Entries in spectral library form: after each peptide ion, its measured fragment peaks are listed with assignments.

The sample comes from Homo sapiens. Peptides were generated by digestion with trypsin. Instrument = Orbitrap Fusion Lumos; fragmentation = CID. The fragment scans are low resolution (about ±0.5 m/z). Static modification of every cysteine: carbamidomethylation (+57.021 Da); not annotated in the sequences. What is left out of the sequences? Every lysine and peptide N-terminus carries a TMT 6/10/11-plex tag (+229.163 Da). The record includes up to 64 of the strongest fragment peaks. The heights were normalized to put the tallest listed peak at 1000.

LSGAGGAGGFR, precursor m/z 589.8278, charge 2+
230.14,"383"
305.14,"62" [y2-NH3]
315.22,"152" [a1]
343.23,"362" [b1]
369.63,"57"
376.17,"67"
391.69,"59"
400.77,"104"
419.14,"91" [y4-NH3 or y10^2+]
420.35,"99"
427.81,"321"
429.13,"67"
430.14,"205" [b2]
431.27,"94"
448.79,"131"
457.49,"68"
475.20,"62"
487.24,"63" [b3]
502.19,"105"
507.25,"65" [y5]
530.31,"102" [a4]
548.41,"57"
553.89,"58"
557.02,"149"
558.17,"190" [b4]
559.02,"99"
564.21,"60" [y6]
565.39,"76"
566.40,"83"
569.10,"675"
569.91,"109"
571.60,"99"
572.31,"305"
573.33,"57"
574.66,"104"
580.94,"487" [parent-H2O^2+]
615.39,"119" [b5]
621.27,"120" [y7]
627.04,"113"
630.26,"67"
633.89,"59"
672.32,"188" [b6]
678.89,"66"
715.47,"71" [a7]
742.47,"464"
743.41,"216" [b7]
749.30,"325" [y9]
764.34,"83"
800.41,"181" [b8]
836.34,"1000" [y10]
837.30,"242" [y10 isotope]
854.42,"116"
857.43,"384" [b9]
858.47,"88" [b9 isotope]
863.50,"72"
949.41,"214"
1004.49,"222" [b10]
1005.43,"83" [b10 isotope]
1020.45,"65"
1021.46,"341"
1022.47,"570"
1023.45,"343"
1024.48,"277"
1025.45,"72"
How sure: very strong